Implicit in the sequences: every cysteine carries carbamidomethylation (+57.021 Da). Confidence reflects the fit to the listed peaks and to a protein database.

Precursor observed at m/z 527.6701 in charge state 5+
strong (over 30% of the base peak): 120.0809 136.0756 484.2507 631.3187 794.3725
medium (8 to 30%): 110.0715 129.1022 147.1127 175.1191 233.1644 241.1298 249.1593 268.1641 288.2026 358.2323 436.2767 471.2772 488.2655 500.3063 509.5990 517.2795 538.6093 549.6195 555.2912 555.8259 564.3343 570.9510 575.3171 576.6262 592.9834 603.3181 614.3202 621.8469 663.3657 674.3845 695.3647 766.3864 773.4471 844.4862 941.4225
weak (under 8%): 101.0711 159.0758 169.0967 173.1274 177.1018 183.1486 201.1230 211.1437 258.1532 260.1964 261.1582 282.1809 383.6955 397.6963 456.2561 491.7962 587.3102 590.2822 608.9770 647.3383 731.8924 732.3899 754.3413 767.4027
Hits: {"TRPEFYLNSHM[Oxidation]DQQGVISAIRR": "99%"}
Chemical formula: C113H180N36O35S
Error: +0.3 ppm
Explained intensity: 64%
Backbone bonds with an ion: 14 of 21
Source protein: Collagen alpha-3(VI) chain (Col6a3, E9PWQ3)
Position in protein: 1073-1094
Neutral mass: 2633.314 Da
Marked peaks: imm(Q) at 101.0711, imm(H) at 110.0715, imm(F) at 120.0809, imm(Y) at 136.0756, internal-SA at 159.0758, internal-IS-CO at 173.1274, y1 at 175.1191, internal-IS at 201.1230, b2-NH3 at 241.1298, b2 at 258.1532, y6(2+) at 358.2323, b6(2+) at 397.6963, y8(2+) at 436.2767, a4 at 456.2561, b4 at 484.2507, y9-NH3(2+) at 491.7962, y9(2+) at 500.3063, y13(3+) at 509.5990, y14(3+) at 538.6093, y10-NH3(2+) at 555.8259, y10(2+) at 564.3343, y15(3+) at 576.6262, y16(3+) at 614.3202, y11(2+) at 621.8469, b5 at 631.3187, y12-CH4SO(2+) at 663.3657, y12(2+) at 695.3647, b12(2+) at 754.3413, a6 at 766.3864, b6 at 794.3725

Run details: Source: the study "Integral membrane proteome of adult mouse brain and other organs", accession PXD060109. The sample analysed here came from Mus musculus. Experimental condition: genotype: wild type; material: bladder; extract: integral membrane fraction (carbonate-extracted); time: adult. Cleaved with trypsin.